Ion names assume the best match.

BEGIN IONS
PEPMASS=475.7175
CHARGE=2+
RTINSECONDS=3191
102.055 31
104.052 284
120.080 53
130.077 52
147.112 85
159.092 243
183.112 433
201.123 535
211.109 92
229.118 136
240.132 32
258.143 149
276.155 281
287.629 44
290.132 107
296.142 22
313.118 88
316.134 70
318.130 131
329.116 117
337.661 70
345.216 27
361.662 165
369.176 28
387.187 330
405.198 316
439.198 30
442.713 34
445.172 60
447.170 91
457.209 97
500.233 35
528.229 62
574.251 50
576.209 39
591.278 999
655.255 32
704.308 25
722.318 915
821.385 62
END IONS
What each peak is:
102.055,a1
104.052,Imm-M
147.112,y1
159.092,Imm-W
201.123,a2
211.109,b2-H2O
229.118,b2
258.143,y2-H2O
276.155,y2
287.629,y4-NH3++
296.142,y4++
361.662,y5++
387.187,y3-H2O
405.198,y3
445.172,int WEE
447.170,int MWE
528.229,b4-H2O
574.251,y4-NH3
576.209,int MWEE
591.278,y4
704.308,y5-H2O
722.318,y5
821.385,y6
Possible sequences:
  EVMWEEK [very high]
PTMs: none | Precursor error: -1.1 ppm | Cleavages seen: 6 of 6 | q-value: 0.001 | Precursor neutral mass: 949.420 Da | Residues whose order the peaks leave open: none

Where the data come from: Proteolysis: trypsin. Mass spectrometer used: LTQ Orbitrap Elite.